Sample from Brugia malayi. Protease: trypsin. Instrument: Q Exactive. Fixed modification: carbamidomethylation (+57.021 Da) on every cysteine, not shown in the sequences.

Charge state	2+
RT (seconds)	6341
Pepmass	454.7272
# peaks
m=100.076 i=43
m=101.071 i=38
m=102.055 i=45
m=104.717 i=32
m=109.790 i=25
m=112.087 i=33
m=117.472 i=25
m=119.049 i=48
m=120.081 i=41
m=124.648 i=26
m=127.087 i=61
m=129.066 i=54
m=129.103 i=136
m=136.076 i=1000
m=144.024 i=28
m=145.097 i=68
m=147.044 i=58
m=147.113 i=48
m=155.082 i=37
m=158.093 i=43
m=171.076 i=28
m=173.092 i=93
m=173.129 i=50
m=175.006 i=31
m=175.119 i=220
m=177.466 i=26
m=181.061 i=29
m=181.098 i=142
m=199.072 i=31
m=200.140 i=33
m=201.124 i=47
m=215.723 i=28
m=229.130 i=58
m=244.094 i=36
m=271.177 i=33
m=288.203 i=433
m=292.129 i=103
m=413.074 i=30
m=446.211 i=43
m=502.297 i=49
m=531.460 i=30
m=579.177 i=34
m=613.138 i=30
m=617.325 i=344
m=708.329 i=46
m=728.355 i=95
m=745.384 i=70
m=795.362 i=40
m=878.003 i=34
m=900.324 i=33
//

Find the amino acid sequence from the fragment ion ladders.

Precursor (2+) at m/z 454.7272: neutral mass 907.440 Da.

y series (read from the C-terminus; start 19.018, water plus a proton):
y1 175.119: +156.101 = R
y2 288.203: +113.084 = L/I
y4 502.297: +214.094 = a gap, perhaps D + V
y5 617.325: +115.028 = D
y6 745.384: +128.059 = Q
From: last y ion; to: whole peptide (MH+); difference: 163.06 = Y

These steps get as far as YQD[gap 214.094]LR, leaving the gaps open. L is written for L/I.

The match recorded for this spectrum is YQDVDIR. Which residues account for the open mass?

VD weighs 214.095, for the gap of 214.094.
Peptide mass: 907.440 Da (calculated).

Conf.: near certain
Annotated peaks:
101.071  imm Q
112.087  imm R-NH3
136.076  imm Y
158.093  y1-NH3+
175.119  y1+
244.094  QD internal
271.177  y2-NH3+
288.203  y2+
292.129  b2+
446.211  p-NH3++
502.297  y4+
617.325  y5+
728.355  y6-NH3+
745.384  y6+